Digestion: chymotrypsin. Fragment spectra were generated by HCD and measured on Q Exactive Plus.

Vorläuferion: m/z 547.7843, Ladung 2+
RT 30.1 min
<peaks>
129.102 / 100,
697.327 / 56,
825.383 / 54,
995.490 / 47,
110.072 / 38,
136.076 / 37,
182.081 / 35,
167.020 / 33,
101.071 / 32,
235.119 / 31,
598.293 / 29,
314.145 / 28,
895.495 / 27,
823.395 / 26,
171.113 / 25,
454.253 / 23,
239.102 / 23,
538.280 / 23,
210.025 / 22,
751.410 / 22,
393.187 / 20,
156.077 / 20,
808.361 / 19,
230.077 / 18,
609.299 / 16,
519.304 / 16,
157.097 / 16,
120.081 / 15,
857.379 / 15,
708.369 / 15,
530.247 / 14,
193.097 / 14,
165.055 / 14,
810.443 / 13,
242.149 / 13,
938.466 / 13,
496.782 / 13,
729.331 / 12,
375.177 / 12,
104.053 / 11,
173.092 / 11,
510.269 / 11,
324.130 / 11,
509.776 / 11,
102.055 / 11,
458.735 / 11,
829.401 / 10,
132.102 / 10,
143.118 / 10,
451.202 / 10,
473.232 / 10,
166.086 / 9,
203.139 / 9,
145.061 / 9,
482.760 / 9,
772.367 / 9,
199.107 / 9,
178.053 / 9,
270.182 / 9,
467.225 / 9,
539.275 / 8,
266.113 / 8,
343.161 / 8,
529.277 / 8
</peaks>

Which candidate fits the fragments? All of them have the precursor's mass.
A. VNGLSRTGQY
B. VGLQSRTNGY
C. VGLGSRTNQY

The peptide is VGLQSRTNGY (B).

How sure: 0.99
Fragment ions:
mz,ion
129.10,a2
697.33,y6
825.38,y7
995.49,y9
136.08,Imm-Y
182.08,y1
101.07,Imm-Q
239.10,y2
808.36,y7-NH3
157.10,b2
938.47,y8
270.18,b3
539.28,p-NH3^2+